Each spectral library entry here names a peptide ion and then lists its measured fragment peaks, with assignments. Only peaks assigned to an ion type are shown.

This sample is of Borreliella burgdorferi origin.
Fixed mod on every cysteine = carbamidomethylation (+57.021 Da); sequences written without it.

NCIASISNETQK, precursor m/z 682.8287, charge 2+
(129.102, 54) (y_1-18)
(130.087, 11) (y_1-17)
(133.043, 11) (immonium C(cam))
(147.113, 24) (y_1)
(173.129, 25) (int. SI-28)
(201.123, 10) (int. SI)
(247.086, 18) (a_2)
(258.055, 10) (b_2-17)
(258.145, 15) (y_2-17)
(275.081, 97) (b_2)
(275.172, 9) (y_2)
(371.138, 10) (b_3-17)
(376.220, 22) (y_3)
(388.165, 37) (b_3)
(505.264, 8) (y_4)
(602.280, 10) (y_5-17)
(619.307, 10) (y_5)
(706.338, 45) (y_6)
(819.422, 19) (y_7)
(906.455, 53) (y_8)
(959.485, 9) (y_9-18)
(977.491, 100) (y_9)
(1090.573, 31) (y_10)
Probability: 99%

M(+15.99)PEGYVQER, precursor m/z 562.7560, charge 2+
(84.044, 10) (immonium E-18)
(101.071, 8) (immonium Q)
(102.055, 10) (immonium E)
(136.076, 47) (immonium Y)
(175.119, 30) (y_1)
(181.097, 25) (b_2-64)
(199.107, 9) (int. PE-28)
(217.100, 8) (a_2)
(227.102, 10) (int. PE)
(245.095, 11) (b_2)
(284.124, 6) (int. PEG)
(304.162, 9) (y_2)
(310.139, 10) (b_3-64)
(356.128, 7) (b_3-18)
(374.138, 7) (b_3)
(415.194, 5) (y_3-17)
(432.220, 19) (y_3)
(489.239, 26) (y_8^2+)
(530.757, 86) (prec-64^2+)
(531.290, 25) (y_4)
(553.752, 11) (prec-18^2+)
(554.246, 9) (prec-17^2+)
(694.353, 10) (y_5)
(751.375, 100) (y_6)
(862.409, 15) (y_7-18)
(880.417, 61) (y_7)
(977.471, 41) (y_8)
Probability: 99%